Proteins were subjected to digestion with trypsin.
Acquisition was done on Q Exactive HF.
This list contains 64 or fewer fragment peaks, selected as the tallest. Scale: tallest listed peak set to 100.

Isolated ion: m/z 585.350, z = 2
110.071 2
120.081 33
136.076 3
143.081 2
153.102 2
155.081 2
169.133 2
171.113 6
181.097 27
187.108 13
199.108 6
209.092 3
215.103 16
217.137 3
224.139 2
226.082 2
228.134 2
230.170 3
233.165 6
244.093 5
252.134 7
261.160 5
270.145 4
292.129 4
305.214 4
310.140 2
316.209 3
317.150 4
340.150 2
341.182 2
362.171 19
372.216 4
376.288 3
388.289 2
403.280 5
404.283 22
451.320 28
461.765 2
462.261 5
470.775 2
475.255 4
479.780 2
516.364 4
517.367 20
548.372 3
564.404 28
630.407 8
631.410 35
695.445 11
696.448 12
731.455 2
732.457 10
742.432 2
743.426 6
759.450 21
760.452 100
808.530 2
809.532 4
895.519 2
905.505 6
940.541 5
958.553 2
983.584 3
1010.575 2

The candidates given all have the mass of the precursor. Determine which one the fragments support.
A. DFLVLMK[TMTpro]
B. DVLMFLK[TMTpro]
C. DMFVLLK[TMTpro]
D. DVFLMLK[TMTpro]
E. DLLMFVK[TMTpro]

Best fit: D

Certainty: high, 95%
Annotation: imm. F = 120.081, a2 = 187.108, b2 = 215.103, intact tag = 305.214, b3 = 362.171, y1 = 451.320, b4 = 475.255, y2 = 564.404, y3 = 695.445, y4 = 808.530